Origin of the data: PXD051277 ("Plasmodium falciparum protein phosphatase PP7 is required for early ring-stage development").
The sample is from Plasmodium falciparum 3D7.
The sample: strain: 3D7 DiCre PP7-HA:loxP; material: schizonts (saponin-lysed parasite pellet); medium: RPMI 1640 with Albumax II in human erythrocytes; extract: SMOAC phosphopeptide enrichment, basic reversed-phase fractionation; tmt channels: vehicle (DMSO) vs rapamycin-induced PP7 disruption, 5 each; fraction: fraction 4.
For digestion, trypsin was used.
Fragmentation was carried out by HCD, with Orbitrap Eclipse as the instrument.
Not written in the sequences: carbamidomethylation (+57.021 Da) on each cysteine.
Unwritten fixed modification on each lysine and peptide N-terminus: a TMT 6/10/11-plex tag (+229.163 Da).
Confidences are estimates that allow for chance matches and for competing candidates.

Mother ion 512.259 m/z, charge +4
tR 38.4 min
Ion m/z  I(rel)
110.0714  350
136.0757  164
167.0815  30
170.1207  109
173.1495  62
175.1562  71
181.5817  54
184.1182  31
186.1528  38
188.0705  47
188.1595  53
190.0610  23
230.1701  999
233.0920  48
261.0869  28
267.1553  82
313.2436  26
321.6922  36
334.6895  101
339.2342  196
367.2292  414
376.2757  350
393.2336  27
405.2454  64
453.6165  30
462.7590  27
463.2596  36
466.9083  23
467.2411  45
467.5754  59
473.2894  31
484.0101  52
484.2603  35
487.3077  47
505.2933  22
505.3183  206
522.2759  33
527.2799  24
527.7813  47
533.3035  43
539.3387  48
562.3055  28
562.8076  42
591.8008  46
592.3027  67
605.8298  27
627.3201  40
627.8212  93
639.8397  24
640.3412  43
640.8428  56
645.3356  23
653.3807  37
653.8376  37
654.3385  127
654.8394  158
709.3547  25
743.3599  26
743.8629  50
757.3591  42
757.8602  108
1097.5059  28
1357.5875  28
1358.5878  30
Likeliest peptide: YEEKDS(ph)NHEK, 99%
Calculated mass: 2045.0075 Da
Bonds covered: 6 of 9
From protein: AP2 domain transcription factor AP2-L, putative (PF3D7_0730300, Q8IBF6)
Location: 726-735
Precursor neutral mass: 2045.007 Da
Order taken from the database: E3-D5, S6-N7
Peak assignments:
imm. H: 110.0714
imm. Y: 136.0757
tag ion: 230.1701
y(3)²⁺: 321.6922
y(1): 376.2757
b(1): 393.2336
y(2)-H2O: 487.3077
y(2): 505.3183
b(2): 522.2759
b(5)²⁺: 562.3055
b(7)-H3PO4²⁺: 653.8376